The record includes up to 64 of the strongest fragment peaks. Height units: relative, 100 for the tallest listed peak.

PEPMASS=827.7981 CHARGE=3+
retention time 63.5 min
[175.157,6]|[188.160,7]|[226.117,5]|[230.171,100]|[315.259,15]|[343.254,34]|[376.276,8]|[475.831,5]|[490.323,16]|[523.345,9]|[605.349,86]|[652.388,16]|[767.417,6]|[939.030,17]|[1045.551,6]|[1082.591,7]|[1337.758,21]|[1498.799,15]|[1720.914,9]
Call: (tmt)-LFDPNATGVVNK(tmt)DEFK(tmt)
Estimated confidence: 99%
Could also be: nothing close
Formula: C105[13C]12H184N23[15N]3O32
Precursor error: -6.4 ppm
Matched intensity: 81%
Bonds covered: 8 of 15
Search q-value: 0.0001
Protein match: Myosin light chain 2 Mlc2a (myl7, Q801M3)
Residues: 109-124
Organism: Danio rerio
Residues whose order the peaks leave open: P4-G8, V9-K12
Peak assignments:
tag ion: 230.171
a1: 315.259
b1: 343.254
y1: 376.276
b2: 490.323
y2: 523.345
b3: 605.349
y3: 652.388
y4: 767.417
y13^2: 939.030
b8: 1045.551

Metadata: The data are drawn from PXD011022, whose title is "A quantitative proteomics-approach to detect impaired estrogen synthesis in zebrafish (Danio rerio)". The material is from Danio rerio. Sample details: material: liver; time: 21 days exposure. The digest was prepared with trypsin. Instrument used: Q Exactive.